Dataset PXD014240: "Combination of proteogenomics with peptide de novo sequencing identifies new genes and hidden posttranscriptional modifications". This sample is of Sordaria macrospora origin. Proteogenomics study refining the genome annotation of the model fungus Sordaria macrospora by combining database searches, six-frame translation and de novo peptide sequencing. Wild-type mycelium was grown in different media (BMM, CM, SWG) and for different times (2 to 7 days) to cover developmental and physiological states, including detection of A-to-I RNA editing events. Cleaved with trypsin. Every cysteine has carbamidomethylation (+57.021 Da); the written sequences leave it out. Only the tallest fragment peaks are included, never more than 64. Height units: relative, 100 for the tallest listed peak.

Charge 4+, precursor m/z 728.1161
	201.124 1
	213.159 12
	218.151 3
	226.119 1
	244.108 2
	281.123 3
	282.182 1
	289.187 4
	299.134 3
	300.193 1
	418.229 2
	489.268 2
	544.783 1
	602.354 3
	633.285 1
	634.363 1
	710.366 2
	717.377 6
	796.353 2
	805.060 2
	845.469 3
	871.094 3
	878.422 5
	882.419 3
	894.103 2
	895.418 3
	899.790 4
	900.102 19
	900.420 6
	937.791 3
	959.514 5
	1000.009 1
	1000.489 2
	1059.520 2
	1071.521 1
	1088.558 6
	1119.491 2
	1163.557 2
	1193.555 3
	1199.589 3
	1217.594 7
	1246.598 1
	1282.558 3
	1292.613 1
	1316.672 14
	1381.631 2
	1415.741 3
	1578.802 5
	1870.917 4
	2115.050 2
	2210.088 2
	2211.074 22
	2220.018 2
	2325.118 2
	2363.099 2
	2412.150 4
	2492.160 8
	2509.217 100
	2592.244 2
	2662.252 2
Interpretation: VISTPSNPDKYEYVVEENKDLAEAAK - near certain
PTMs: none | Formula: C128H201N31O46 | Precursor mass error: +0.4 ppm | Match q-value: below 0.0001 | Organism: Sordaria macrospora | Measured neutral mass: 2908.435 Da
Ion assignments:
	201.124 1 (y2-NH3)
	213.159 12 (b2)
	218.151 3 (y2)
	226.119 1 (unknown)
	244.108 2 (unknown)
	281.123 3 (int PSN-H2O)
	282.182 1 (b3-H2O)
	289.187 4 (y3)
	299.134 3 (int PSN)
	300.193 1 (b3)
	418.229 2 (y4)
	489.268 2 (y5)
	544.783 1 (y10^2)
	602.354 3 (y6)
	633.285 1 (int PDKYE)
	634.363 1 (unknown)
	710.366 2 (unknown)
	717.377 6 (y7)
	796.353 2 (int PDKYEY)
	805.060 2 (unknown)
	845.469 3 (y8)
	871.094 3 (unknown)
	878.422 5 (unknown)
	882.419 3 (unknown)
	894.103 2 (unknown)
	895.418 3 (unknown)
	899.790 4 (unknown)
	900.102 19 (unknown)
	900.420 6 (unknown)
	937.791 3 (unknown)
	959.514 5 (y9)
	1000.009 1 (y17^2)
	1000.489 2 (unknown)
	1059.520 2 (unknown)
	1071.521 1 (y10-NH3)
	1088.558 6 (y10)
	1119.491 2 (unknown)
	1163.557 2 (unknown)
	1193.555 3 (unknown)
	1199.589 3 (y11-H2O)
	1217.594 7 (y11)
	1246.598 1 (b22^2)
	1282.558 3 (unknown)
	1292.613 1 (unknown)
	1316.672 14 (y12)
	1381.631 2 (unknown)
	1415.741 3 (y13)
	1578.802 5 (y14)
	1870.917 4 (y16)
	2115.050 2 (unknown)
	2210.088 2 (unknown)
	2211.074 22 (y19)
	2220.018 2 (unknown)
	2325.118 2 (y20)
	2363.099 2 (unknown)
	2412.150 4 (y21)
	2492.160 8 (y22-NH3)
	2509.217 100 (y22)
	2592.244 2 (y23-H2O)
	2662.252 2 (unknown)